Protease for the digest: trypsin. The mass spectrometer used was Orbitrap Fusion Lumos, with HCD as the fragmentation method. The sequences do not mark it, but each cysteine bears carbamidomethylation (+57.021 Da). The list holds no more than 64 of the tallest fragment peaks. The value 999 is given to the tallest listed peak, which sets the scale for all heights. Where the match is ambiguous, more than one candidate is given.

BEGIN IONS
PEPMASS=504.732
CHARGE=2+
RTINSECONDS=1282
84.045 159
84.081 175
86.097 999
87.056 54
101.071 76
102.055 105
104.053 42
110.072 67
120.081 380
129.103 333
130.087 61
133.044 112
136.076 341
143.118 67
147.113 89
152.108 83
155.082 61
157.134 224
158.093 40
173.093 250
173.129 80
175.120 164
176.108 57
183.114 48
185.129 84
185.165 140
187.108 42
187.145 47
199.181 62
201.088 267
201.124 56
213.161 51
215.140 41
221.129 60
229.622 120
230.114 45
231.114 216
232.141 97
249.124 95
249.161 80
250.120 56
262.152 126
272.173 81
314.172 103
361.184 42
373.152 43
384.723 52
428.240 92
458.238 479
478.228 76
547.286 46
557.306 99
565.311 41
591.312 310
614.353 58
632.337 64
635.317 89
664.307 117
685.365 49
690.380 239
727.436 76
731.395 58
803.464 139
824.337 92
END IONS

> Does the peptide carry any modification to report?
No, nothing to report.

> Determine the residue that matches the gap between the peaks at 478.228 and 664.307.
The step is 186.079; tryptophan (W) has residue mass 186.079 and matches it.

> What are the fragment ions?
175.120 (y1) | 262.152 (y2) | 478.228 (y4) | 664.307 (y5) | 824.337 (y6) | 185.129 (b2) | 158.093 (y1-17) | 157.134 (a2) | 86.097 (imm. L/I) | 133.044 (imm. C(cam))

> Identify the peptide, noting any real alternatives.
ALCWTDSR (99%)

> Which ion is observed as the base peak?
The peak at m/z 86.097 comes from imm. L/I, that is, the immonium ion of leucine or isoleucine.

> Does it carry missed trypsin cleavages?
No site was missed.

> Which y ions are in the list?
y1, y2, y4, y5 and y6.

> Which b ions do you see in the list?
b2.